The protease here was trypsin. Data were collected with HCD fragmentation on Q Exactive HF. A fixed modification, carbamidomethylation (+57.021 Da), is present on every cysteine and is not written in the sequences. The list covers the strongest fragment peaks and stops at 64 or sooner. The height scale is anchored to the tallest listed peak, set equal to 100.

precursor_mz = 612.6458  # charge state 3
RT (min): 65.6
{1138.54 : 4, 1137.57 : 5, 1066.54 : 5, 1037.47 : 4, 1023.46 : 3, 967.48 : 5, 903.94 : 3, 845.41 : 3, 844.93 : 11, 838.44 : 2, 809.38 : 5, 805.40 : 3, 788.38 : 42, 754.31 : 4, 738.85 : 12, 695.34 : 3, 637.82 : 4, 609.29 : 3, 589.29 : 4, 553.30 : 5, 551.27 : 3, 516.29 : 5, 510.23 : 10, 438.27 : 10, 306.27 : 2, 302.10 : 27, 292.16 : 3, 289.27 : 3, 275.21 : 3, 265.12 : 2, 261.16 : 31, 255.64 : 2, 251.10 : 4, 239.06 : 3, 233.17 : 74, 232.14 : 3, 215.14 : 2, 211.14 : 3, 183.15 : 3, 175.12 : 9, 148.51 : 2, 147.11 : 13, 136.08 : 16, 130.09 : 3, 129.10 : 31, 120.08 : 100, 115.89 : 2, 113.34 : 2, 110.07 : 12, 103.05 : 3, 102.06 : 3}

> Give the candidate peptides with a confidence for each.
FLVSDHAVEDAVDYKK
Estimated probability: 99%
Also possible: none

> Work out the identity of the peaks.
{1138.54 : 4 unknown, 1137.57 : 5 y10, 1066.54 : 5 y9, 1037.47 : 4 unknown, 1023.46 : 3 unknown, 967.48 : 5 y8, 903.94 : 3 unknown, 845.41 : 3 b15²⁺, 844.93 : 11 y15²⁺, 838.44 : 2 y7, 809.38 : 5 unknown, 805.40 : 3 unknown, 788.38 : 42 y14²⁺, 754.31 : 4 unknown, 738.85 : 12 y13²⁺, 695.34 : 3 y12²⁺, 637.82 : 4 y11²⁺, 609.29 : 3 unknown, 589.29 : 4 unknown, 553.30 : 5 y4, 551.27 : 3 unknown, 516.29 : 5 unknown, 510.23 : 10 unknown, 438.27 : 10 y3, 306.27 : 2 unknown, 302.10 : 27 unknown, 292.16 : 3 int. YK, 289.27 : 3 unknown, 275.21 : 3 y2, 265.12 : 2 unknown, 261.16 : 31 b2, 255.64 : 2 unknown, 251.10 : 4 unknown, 239.06 : 3 unknown, 233.17 : 74 a2, 232.14 : 3 unknown, 215.14 : 2 unknown, 211.14 : 3 unknown, 183.15 : 3 unknown, 175.12 : 9 unknown, 148.51 : 2 unknown, 147.11 : 13 y1, 136.08 : 16 imm(Y), 130.09 : 3 y1-NH3, 129.10 : 31 y1-H2O, 120.08 : 100 imm(F), 115.89 : 2 unknown, 113.34 : 2 unknown, 110.07 : 12 imm(H), 103.05 : 3 unknown, 102.06 : 3 imm(E)}

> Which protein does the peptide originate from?
Uncharacterized protein (AN1_LOCUS26684, A0A654GDQ8), residues 235 to 250 (other genes whose proteins hold it: 5).